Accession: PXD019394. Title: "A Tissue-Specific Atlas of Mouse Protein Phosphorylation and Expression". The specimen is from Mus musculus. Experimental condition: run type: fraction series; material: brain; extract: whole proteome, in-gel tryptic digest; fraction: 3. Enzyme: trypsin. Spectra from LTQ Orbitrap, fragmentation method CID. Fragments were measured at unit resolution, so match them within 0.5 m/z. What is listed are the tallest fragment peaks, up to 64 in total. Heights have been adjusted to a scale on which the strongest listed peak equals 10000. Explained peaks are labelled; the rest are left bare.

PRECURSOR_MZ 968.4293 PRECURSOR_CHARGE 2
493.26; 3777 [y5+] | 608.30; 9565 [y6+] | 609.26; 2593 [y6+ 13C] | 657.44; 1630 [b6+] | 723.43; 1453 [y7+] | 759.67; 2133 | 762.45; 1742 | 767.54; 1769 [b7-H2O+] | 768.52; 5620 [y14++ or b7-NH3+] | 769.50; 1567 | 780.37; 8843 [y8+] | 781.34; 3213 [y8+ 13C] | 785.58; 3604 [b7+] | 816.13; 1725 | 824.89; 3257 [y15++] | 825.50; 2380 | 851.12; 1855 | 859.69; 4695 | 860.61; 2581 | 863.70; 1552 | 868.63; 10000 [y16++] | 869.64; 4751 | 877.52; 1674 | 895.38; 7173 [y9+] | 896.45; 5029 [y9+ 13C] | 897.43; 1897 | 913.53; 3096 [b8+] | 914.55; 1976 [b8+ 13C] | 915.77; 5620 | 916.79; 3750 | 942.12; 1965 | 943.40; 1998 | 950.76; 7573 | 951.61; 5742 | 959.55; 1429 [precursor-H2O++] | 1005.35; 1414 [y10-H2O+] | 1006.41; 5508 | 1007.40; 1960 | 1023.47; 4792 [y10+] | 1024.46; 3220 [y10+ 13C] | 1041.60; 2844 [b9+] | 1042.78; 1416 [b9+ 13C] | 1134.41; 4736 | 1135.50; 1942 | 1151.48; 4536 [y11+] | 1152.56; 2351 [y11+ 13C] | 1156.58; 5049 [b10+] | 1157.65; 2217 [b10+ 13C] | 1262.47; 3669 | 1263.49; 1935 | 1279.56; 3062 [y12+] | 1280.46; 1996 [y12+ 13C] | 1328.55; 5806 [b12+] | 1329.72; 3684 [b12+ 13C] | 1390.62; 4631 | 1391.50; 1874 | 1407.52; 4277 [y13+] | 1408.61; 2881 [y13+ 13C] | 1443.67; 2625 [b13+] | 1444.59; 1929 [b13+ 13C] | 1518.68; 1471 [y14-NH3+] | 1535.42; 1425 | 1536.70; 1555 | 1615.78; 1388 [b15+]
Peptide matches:
1. SLSLQQQQQDGDN[+0.9840]GDSSK (98%)
Elemental formula: C75H122N24O36
Calculated monoisotopic mass: 1934.8454 Da
Mass error: -0.7 ppm
Explained intensity: 61%
Bonds covered: 12 of 17
Organism: Mus musculus
Residues whose order the peaks leave open: S1-L2, L4-Q5, G14-D15, S16-K18